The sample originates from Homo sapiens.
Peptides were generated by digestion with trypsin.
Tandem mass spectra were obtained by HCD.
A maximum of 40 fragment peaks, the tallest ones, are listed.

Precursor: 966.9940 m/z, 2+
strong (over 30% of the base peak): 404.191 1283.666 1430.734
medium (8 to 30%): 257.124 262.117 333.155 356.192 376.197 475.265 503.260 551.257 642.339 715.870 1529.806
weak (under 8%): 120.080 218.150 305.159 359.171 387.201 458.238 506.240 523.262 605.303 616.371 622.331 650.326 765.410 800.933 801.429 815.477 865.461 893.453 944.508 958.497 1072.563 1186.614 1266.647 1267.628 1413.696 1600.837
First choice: FGGAAVFPNQEQARELAK 99%
Mods: none
Elemental formula: C86H133N25O26
Theoretical neutral mass: 1931.9854 Da
Error: -6.2 ppm
Intensity explained: 92%
Backbone bonds with an ion: 12 of 17
Species: Homo sapiens
Observed mass: 1931.973 Da
Assigned peaks: imm(F) 120.080, y2 218.150, int GGAA 257.124, b3 262.117, a4 305.159, b4 333.155, int FPN 359.171, a5 376.197, b5 404.191, int VFPN 458.238, a6 475.265, b6 503.260, y5 616.371, a7 622.331, y11^2 642.339, b7 650.326, y12^2 715.870, y13^2 765.410, y14^2 800.933, y14^2+i 801.429, y7 815.477, y17^2 893.453, y8 944.508, p-NH3^2 958.497, y9 1072.563, y10 1186.614, y11-NH3 1266.647, y11 1283.666, y12-NH3 1413.696, y12 1430.734, y13 1529.806, y14 1600.837